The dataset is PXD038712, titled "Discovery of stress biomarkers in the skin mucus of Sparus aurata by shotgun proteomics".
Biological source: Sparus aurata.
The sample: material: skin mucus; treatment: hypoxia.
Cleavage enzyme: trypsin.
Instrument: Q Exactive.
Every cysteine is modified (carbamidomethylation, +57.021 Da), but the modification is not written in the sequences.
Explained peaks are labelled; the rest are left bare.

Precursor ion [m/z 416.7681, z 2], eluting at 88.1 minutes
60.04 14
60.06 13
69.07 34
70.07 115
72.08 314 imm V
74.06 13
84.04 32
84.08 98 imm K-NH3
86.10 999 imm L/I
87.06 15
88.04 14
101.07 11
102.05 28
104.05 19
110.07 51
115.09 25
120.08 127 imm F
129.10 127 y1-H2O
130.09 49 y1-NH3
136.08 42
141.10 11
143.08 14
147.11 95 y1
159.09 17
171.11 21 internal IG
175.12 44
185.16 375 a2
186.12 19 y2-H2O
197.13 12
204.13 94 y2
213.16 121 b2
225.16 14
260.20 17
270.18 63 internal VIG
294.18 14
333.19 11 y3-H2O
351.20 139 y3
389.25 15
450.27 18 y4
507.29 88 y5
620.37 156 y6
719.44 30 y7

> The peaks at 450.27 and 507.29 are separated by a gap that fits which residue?
The difference is 57.02, which corresponds to glycine (G), residue mass 57.02.

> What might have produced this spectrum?
IVIGVFGK [99%]

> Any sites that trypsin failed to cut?
No, none.

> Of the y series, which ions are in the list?
y1, y2, y3, y4, y5, y6 and y7.

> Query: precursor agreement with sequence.
Theoretical m/z 416.7682; mass error -0.2 ppm.